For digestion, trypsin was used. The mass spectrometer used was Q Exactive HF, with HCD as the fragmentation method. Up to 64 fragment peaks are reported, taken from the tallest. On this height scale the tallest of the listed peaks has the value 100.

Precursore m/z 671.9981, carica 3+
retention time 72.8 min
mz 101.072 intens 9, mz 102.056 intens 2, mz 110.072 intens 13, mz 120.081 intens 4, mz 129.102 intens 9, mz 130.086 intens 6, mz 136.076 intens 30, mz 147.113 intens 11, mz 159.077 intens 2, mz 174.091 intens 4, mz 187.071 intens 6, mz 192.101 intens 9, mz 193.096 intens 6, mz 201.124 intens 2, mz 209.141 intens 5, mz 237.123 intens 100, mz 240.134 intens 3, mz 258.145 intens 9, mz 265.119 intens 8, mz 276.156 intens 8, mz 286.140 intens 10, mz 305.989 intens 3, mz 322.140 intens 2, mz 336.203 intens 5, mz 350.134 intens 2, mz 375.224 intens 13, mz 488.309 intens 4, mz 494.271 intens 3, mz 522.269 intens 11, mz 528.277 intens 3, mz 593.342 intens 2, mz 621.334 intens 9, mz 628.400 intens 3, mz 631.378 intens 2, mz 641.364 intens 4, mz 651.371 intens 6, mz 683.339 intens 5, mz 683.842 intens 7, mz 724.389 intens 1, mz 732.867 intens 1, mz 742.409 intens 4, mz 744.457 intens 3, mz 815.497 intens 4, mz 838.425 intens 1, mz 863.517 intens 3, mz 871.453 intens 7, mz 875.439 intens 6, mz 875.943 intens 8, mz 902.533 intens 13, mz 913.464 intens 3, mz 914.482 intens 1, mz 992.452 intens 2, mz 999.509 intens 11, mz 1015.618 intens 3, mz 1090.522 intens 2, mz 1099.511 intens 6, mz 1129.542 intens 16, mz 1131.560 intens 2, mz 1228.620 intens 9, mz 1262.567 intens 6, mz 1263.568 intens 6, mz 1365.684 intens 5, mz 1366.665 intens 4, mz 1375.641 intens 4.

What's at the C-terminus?
Lysine (K).

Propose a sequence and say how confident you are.
#1 TYGEVVHVSEFDYIVEK	0.99

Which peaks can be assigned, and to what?
147.113 -> y1 +K; 276.156 -> y2 +E; 375.224 -> y3 +V; 488.309 -> y4 +I; 651.371 -> y5 +Y; 913.464 -> y7 +FD; 1129.542 -> y9 +SE; 1228.620 -> y10 +V; 683.339 -> y11(2+) +H; 732.867 -> y12(2+) +V; 875.439 -> y15(2+) +GEV; 265.119 -> b2 +TY; 322.140 -> b3 +G; 129.102 -> y1-18; 130.086 -> y1-17; 258.145 -> y2-18; 237.123 -> a2; 159.077 -> internal-GE-28; 187.071 -> internal-GE; 286.140 -> internal-GEV; 336.203 -> internal-VVH; 350.134 -> internal-YGE; 102.056 -> imm E; 110.072 -> imm H; 120.081 -> imm F; 136.076 -> imm Y; 683.842 -> y11(2+) M+1; 875.943 -> y15(2+) M+1
Probable co-eluting peptide: LREEITEQISALNELKK (3+), giving 528.277 -> b4; 631.378 -> y5; 641.364 -> b5; 742.409 -> b6; 744.457 -> y6; 815.497 -> y7; 871.453 -> b7; 902.533 -> y8; 999.509 -> b8; 1015.618 -> y9